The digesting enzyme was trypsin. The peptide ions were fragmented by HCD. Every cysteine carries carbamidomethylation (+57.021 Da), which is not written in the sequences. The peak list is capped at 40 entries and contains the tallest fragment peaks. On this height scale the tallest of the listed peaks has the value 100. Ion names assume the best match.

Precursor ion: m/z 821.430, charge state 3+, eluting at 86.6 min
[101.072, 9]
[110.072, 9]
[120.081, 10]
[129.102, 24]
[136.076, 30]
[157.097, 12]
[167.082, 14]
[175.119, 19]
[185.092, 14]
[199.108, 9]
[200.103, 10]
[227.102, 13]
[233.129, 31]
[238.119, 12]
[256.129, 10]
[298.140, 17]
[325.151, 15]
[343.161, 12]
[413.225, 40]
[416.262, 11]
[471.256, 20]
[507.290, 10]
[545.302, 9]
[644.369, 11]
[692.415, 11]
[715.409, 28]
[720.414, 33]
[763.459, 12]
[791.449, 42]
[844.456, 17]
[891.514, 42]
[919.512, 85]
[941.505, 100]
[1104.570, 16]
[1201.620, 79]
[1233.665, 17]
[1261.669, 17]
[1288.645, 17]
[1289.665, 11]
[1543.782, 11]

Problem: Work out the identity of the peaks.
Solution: y1 (175.119), y3 (416.262), y4 (545.302), y5 (644.369), y6 (715.409), y7 (844.456), y8 (941.505), y8 2+ (471.256), y9 (1104.570), y10 (1201.620), y11 (1288.645), y14 (1543.782), b3 (413.225), b6 (720.414), b7 (791.449), b8 (919.512), b12 (1261.669), a6 (692.415), a7 (763.459), a8 (891.514), a12 (1233.665), internal PS-CO (157.097), internal PS-H2O (167.082), internal PS (185.092), internal PE-CO (199.108), internal AQ (200.103), internal PE (227.102), internal PSA-H2O (238.119), internal PSA (256.129), internal PEA (298.140), internal PSAS (343.161), internal PPLAQ (507.290), Q immonium (101.072), Y immonium (136.076)

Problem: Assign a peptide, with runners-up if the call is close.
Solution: RQQPPLAQPSASPYPEAVELQR
ID confidence: confident
Also possible: none

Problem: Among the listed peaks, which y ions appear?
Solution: y1, y3, y4, y5, y6, y7, y8, y9, y10, y11 and y14.

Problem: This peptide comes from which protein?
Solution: ATP-dependent RNA helicase DHX33 (DHX33, Q9H6R0), residues 50 to 71.

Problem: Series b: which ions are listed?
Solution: b3, b6, b7, b8 and b12.

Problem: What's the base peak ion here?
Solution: At m/z 941.505: y8, corresponding to the last 8 residues (PEAVELQR), charge 1+.